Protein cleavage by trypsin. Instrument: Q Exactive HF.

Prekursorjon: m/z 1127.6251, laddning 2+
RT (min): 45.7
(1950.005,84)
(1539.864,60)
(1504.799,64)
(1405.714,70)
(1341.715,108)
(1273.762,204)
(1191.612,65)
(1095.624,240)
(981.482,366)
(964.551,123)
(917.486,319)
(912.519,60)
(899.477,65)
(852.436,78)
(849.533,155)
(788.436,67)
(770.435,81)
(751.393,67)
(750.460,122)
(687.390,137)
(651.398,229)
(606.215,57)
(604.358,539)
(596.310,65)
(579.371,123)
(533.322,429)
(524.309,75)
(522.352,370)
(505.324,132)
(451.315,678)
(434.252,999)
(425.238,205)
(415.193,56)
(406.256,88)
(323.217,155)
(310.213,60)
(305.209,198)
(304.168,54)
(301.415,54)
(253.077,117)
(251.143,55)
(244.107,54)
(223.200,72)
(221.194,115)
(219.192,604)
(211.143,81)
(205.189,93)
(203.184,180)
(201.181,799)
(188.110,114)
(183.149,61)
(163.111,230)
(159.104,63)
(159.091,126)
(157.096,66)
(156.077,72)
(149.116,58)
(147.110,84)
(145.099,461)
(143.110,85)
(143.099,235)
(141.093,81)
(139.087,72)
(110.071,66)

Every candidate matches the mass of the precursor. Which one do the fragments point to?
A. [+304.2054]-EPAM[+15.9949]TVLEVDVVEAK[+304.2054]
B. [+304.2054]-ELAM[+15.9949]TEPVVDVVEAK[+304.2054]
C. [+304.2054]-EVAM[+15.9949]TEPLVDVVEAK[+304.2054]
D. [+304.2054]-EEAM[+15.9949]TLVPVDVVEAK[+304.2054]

Answer: C
How many b and y ions does each candidate match? 10 for A, 10 for B, 16 for C and 10 for D.

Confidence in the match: 0.99
Ions assigned: 451.315 is y1, 522.352 is y2, 651.398 is y3, 750.460 is y4, 849.533 is y5, 964.551 is y6, 1273.762 is y9, 434.252 is b1, 533.322 is b2, 604.358 is b3, 751.393 is b4, 852.436 is b5, 981.482 is b6, 1191.612 is b8, 1405.714 is b10, 1504.799 is b11, 917.486 is b6-CH4SO, 1341.715 is b10-CH4SO, 406.256 is a1, 505.324 is a2, 1095.624 is prec-CH4SO(2+), 183.149 is internal-PL-CO, 211.143 is internal-PL, 310.213 is internal-PLV, 425.238 is internal-PLVD, 524.309 is internal-PLVDV, 305.209 is whole tag